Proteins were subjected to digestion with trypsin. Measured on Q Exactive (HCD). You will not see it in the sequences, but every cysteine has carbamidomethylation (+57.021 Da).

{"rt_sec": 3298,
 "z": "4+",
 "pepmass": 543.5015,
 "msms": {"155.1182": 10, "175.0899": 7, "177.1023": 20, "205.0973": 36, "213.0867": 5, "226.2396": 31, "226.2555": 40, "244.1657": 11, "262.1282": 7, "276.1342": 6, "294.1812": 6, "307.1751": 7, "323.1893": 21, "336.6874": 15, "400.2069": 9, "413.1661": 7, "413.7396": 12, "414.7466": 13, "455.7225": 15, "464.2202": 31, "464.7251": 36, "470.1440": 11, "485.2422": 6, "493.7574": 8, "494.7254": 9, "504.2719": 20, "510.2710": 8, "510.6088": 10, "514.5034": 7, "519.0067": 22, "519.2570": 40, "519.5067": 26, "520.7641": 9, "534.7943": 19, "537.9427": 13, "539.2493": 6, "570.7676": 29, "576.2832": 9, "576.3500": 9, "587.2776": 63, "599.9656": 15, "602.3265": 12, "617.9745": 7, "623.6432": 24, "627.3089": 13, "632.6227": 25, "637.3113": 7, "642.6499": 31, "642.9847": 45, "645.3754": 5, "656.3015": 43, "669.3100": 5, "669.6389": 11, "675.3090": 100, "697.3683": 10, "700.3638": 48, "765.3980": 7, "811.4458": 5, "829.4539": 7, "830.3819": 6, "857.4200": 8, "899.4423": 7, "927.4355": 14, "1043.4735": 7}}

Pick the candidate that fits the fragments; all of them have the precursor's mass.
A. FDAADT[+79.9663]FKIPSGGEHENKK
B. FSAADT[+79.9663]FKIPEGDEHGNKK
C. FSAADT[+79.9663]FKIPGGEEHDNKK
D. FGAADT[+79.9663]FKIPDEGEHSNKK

Answer D: FGAADT[+79.9663]FKIPDEGEHSNKK.

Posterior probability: 99%
Ion assignments:
mz,ion
675.3090,y18+++
656.3015,y17+++
519.2570,precursor-H3PO4++++ iso1
205.0973,b2
464.7251,y8++
570.7676,y10++
519.5067,precursor-H3PO4++++ iso2
632.6227,y16+++
519.0067,precursor-H3PO4++++
177.1023,a2
455.7225,y8-H2O++
627.3089,y11++
400.2069,y7++
899.4423,y16-H3PO4++
307.1751,y5++
1043.4735,y9
276.1342,b3
539.2493,precursor-NH3++++